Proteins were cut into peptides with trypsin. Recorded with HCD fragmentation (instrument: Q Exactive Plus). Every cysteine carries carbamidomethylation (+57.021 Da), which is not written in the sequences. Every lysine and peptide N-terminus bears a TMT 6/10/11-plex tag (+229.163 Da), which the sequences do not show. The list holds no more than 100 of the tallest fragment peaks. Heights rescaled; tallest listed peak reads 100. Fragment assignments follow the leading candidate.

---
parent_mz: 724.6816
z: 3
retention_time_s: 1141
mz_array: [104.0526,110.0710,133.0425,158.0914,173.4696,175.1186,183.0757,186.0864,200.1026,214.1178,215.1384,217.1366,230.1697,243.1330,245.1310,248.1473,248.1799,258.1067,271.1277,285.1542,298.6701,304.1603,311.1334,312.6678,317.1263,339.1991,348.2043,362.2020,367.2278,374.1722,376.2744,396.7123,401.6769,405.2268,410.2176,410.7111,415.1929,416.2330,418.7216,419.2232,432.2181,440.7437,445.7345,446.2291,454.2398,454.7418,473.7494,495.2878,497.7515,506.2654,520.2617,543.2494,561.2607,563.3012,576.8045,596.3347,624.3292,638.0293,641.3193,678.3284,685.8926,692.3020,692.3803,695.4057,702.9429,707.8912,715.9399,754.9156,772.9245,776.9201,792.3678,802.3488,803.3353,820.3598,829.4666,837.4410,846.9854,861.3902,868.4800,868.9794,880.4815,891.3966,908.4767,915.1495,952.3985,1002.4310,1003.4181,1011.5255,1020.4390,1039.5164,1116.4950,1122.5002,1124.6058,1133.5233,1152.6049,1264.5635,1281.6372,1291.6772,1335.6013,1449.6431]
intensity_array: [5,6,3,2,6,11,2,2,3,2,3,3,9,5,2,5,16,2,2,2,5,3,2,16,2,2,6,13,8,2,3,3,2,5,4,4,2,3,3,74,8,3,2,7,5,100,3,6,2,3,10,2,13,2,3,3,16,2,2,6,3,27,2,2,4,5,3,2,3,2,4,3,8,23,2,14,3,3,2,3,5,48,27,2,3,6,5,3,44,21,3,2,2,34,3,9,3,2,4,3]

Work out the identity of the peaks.
y1 at 175.12; y2 at 304.16; y3 at 432.22; y4 at 561.26; y5 at 692.30; y6 at 820.36; y7 at 891.40; y8 at 1020.44; y9 at 1133.52; y10 at 1264.56; y11 at 1335.60; y12 at 1449.64; b1 at 367.23; b2 at 495.29; b2++ at 248.15; b3 at 624.33; b3++ at 312.67; b4++ at 362.20; b5 at 837.44; b5++ at 419.22; b6 at 908.48; b6++ at 454.74; b7 at 1039.52; b7++ at 520.26; b8 at 1152.60; b8++ at 576.80; b9 at 1281.64; b9++ at 641.32; y1-NH3 at 158.09; y3-NH3 at 415.19; y4-H2O at 543.25; y6-H2O at 802.35; y6-NH3 at 803.34; y6-H2O++ at 401.68; y8-H2O at 1002.43; y8-NH3 at 1003.42; y9-NH3 at 1116.50; b5-H2O++ at 410.22; b5-NH3++ at 410.71; b6-H2O++ at 445.73; b6-NH3++ at 446.23; a3 at 596.33; a6 at 880.48; a7 at 1011.53; a8 at 1124.61; internal NA at 186.09; internal AQ at 200.10; internal VN at 214.12; internal LE-CO at 215.14; internal ML-CO at 217.14; internal LE at 243.13; internal ML at 245.13; internal QE at 258.11; internal VNA at 285.15; internal NAM at 317.13; internal MLE at 374.17; immonium M at 104.05; immonium H at 110.07; whole tag at 230.17

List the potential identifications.
HQEVNAMLEAQMEQER (confidence 99%)

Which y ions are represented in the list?
y1, y2, y3, y4, y5, y6, y7, y8, y9, y10, y11 and y12.

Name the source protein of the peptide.
Uncharacterized protein (CTHT_0014170, G0S1M8, Chaetomium thermophilum), residues 527 to 542.